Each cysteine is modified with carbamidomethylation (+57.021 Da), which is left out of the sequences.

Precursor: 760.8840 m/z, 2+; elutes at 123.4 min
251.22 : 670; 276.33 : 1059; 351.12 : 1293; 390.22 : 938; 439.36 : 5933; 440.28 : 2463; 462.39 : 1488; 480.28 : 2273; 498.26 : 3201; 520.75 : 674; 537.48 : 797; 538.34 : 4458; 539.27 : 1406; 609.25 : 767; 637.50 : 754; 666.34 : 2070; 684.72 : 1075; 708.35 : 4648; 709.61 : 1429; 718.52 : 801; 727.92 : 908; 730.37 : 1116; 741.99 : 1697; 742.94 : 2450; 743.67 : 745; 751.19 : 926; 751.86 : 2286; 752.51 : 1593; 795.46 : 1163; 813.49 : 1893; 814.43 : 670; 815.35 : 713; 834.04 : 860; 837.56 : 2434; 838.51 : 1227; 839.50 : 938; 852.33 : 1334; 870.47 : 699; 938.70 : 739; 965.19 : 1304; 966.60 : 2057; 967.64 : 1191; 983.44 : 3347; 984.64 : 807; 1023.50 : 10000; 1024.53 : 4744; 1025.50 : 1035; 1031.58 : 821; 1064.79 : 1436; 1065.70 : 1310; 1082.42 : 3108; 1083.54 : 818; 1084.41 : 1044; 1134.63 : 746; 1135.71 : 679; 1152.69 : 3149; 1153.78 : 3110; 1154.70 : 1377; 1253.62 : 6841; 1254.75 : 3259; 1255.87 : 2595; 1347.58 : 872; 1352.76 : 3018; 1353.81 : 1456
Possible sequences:
1. PAVTEGEEGLVYTR - very strong
Formula: C66H105N17O24
Monoisotopic mass: 1519.7518 Da
Mass error: +1.1 ppm
Explained intensity: 69%
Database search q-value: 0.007
Source protein: Uncharacterized protein (A0A516EZ42)
Species: Amphora coffeiformis
Measured neutral mass: 1519.753 Da
Specificity: one end was not made by the enzyme
Order not fixed by the main ion series: P1-A2, T13-R14
Fragment ions:
  251.22 b3-17
  276.33 y2
  351.12 b4-18
  439.36 y3
  480.28 b5-18
  498.26 b5
  537.48 b6-18
  538.34 y4
  539.27 y4 isotope
  666.34 b7-18
  708.35 y6
  751.86 parent-18^2+
  795.46 b8-18
  813.49 b8
  814.43 b8 isotope
  837.56 y7
  838.51 y7 isotope
  852.33 b9-18
  870.47 b9
  966.60 y8
  967.64 y8 isotope
  983.44 b10
  984.64 b10 isotope
  1023.50 y9
  1024.53 y9 isotope
  1082.42 b11
  1083.54 b11 isotope
  1134.63 y10-18
  1135.71 y10-18 isotope
  1152.69 y10
  1253.62 y11
  1254.75 y11 isotope
  1352.76 y12
  1353.81 y12 isotope

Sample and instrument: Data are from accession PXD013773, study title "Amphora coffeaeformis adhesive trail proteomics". The material is from Amphora coffeiformis. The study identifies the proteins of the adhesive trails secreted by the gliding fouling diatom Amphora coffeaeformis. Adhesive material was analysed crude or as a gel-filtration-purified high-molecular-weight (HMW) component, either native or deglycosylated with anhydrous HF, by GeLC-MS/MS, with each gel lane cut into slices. Experimental condition: material: adhesive trail material. enzyme=trypsin. Fragment tolerance: 0.5 m/z.